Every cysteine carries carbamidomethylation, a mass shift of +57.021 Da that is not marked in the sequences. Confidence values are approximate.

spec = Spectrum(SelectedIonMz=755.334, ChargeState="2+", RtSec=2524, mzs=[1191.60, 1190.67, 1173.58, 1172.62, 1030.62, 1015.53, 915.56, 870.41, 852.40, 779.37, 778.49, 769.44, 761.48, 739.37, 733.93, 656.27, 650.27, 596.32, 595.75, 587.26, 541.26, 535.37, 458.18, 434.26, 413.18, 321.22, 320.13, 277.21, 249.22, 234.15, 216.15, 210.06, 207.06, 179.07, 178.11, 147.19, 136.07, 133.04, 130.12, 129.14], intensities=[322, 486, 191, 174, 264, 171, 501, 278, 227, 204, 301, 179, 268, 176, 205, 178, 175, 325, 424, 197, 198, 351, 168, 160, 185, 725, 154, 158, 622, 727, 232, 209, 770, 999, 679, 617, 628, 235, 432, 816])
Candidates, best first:
#1 [Carbamyl]-YICDHQDTLSSK: 85%
PTMs: carbamylation on the N-terminus
Formula: C62H96N18O24S
Calculated monoisotopic mass: 1508.6566 Da
Measured neutral mass: 1508.653 Da
Order not fixed by the main ion series: none
Identified fragments: 129.14 [y1-H2O], 136.07 [immonium Y], 147.19 [y1], 179.07 [a1], 207.06 [b1], 216.15 [y2-H2O], 234.15 [y2], 320.13 [b2], 321.22 [y3], 434.26 [y4], 458.18 [y8^2], 535.37 [y5], 650.27 [y6], 761.48 [y7-NH3], 778.49 [y7], 915.56 [y8], 1030.62 [y9], 1172.62 [b9-NH3 or y10-H2O], 1173.58 [y10-NH3], 1190.67 [y10], 1191.60 [y10 isotope]

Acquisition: Cleavage enzyme: trypsin. The experiment used HCD for fragmentation. MS2 resolution: low (0.5 m/z tolerance).